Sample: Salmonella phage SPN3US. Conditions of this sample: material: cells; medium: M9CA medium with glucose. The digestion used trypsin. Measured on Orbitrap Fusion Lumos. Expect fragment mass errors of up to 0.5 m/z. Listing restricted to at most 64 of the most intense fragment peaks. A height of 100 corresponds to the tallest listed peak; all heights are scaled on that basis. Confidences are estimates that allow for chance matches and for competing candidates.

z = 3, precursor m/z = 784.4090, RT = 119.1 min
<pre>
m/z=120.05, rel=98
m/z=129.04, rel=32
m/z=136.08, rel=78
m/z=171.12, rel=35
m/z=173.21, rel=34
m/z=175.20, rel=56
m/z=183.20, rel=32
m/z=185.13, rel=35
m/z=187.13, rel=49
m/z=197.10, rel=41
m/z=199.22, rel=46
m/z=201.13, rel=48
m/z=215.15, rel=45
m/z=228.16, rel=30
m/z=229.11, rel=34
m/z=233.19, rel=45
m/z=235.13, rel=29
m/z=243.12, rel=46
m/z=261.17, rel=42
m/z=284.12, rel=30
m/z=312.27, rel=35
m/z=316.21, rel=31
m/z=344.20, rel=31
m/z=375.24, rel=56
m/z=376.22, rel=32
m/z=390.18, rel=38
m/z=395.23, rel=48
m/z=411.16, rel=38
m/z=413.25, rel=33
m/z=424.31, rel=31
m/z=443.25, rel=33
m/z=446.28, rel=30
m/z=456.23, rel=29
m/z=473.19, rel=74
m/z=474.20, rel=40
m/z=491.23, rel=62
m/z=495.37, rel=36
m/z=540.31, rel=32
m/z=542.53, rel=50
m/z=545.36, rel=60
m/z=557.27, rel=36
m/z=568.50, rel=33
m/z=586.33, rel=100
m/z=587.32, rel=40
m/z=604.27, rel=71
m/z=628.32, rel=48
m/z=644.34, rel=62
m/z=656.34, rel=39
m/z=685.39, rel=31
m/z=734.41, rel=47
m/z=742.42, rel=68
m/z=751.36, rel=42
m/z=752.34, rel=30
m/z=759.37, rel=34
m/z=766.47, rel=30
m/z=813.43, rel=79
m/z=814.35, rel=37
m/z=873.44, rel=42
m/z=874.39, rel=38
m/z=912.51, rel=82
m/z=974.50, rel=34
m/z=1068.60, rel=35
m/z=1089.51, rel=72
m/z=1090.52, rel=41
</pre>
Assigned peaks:
120.05 → imm(F)
175.20 → y1
233.19 → a2
261.17 → b2
375.24 → y3
390.18 → b3
491.23 → b4
545.36 → y5
604.27 → b5
644.34 → y6
751.36 → b6
759.37 → y7
873.44 → y8
974.50 → y9
1089.51 → y10 or b20 2+
Putative IDs:
1. [Acetyl]-FAETLFPTITVDTNDVGITVR	85%
Modifications: acetylation on the N-terminus | Elemental formula: C106H167N25O35 | Theoretical neutral mass: 2350.2056 Da | Precursor mass error: -0.2 ppm | Explained intensity: 28% | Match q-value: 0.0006 | Measured neutral mass: 2350.205 Da